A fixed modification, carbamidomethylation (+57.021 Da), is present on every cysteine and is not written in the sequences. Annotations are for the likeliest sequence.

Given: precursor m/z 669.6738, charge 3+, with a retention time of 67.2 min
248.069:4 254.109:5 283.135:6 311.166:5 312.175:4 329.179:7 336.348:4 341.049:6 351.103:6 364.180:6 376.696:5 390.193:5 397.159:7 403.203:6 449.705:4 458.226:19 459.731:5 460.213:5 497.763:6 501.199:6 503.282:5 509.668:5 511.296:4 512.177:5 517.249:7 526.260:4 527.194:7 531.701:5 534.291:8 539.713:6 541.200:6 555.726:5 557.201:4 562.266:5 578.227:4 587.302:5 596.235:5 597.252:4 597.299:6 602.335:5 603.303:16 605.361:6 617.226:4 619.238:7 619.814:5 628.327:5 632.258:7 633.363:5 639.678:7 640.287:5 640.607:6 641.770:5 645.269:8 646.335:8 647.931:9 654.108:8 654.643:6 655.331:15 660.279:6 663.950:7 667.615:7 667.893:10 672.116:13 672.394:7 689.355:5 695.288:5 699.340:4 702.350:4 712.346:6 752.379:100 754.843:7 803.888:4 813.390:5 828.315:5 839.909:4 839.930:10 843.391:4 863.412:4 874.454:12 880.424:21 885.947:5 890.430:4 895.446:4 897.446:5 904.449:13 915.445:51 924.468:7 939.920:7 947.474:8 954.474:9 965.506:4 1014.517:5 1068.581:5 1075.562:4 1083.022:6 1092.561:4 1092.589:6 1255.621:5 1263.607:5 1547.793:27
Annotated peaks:
655.331	y(6)
752.379	y(7)
376.696	y(7)²⁺
915.445	y(8)
458.226	y(8)²⁺
1014.517	y(9)
689.355	y(12)²⁺
1547.793	y(14)
839.930	y(15)²⁺
947.474	y(17)²⁺
329.179	b(3)
517.249	b(5)
880.424	b(8)
1092.589	b(10)
1255.621	b(11)
897.446	y(8)-H2O
449.705	y(8)-NH3²⁺
895.446	y(16)-NH3²⁺
311.166	b(3)-H2O
699.340	b(7)-H2O
863.412	b(8)-NH3
1075.562	b(10)-NH3
Suggested sequence: ISQMGLSYLVYPGANHTR
Confidence: very strong
Close rivals: n/a
Monoisotopic mass: 2006.0044 Da
Bonds covered: 10 of 17
Stretches of unproven order: S2-Q3, S7-Y8, G13-R18

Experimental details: Taxon: Flavobacterium johnsoniae. The peptides come from proteins digested with trypsin. Instrument used: timsTOF Pro.